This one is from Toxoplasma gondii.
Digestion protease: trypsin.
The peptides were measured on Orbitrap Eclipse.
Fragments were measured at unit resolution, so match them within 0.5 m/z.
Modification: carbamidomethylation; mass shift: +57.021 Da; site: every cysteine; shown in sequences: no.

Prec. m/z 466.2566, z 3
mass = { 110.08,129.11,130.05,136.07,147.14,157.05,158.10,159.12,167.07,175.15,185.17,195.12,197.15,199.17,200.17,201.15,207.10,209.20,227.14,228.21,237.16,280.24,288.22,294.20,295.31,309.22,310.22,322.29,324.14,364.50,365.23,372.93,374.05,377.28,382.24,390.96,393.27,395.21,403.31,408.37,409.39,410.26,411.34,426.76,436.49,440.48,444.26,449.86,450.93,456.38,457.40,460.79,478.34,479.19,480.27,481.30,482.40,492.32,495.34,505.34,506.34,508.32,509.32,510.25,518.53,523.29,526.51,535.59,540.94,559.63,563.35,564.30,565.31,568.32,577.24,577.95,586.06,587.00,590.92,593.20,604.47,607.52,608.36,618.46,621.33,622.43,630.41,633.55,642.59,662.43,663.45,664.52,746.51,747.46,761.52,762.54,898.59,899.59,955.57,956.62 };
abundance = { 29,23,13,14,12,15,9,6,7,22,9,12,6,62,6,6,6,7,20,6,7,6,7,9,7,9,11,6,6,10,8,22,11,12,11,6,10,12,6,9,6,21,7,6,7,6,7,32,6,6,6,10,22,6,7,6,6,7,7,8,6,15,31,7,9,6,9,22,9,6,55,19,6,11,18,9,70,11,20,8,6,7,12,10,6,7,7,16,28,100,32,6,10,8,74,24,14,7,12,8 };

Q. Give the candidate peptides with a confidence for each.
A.
  ILTNGHVVGETTR [99%]

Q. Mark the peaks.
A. {"y1 +R": 175.15, "y3 +TT": 377.28, "y5 +GE": 563.35, "y6 +V": 662.43, "y7 +V": 761.52, "y8 +H": 898.59, "y8²⁺": 449.86, "y9 +G": 955.57, "y9²⁺": 478.34, "y10²⁺ +N": 535.59, "y11²⁺ +T": 586.06, "y12²⁺ +L": 642.59, "y10-H2O²⁺": 526.51, "b2-H2O": 209.20, "a2": 199.17, "H immonium": 110.08, "y5 M+1": 564.30, "y6 M+1": 663.45, "y7 M+1": 762.54, "y8 M+1": 899.59, "y9 M+1": 956.62}

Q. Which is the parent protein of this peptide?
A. Trypsin domain-containing protein (TGME49_262920, S8F4S0), residues 204 to 216.

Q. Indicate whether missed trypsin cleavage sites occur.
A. None were missed.

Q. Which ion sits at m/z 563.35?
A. m/z 563.35 represents y5, namely the last 5 residues (GETTR), charge 1+.

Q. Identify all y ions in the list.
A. y1, y3, y5, y6, y7, y8, y9, y10, y11 and y12.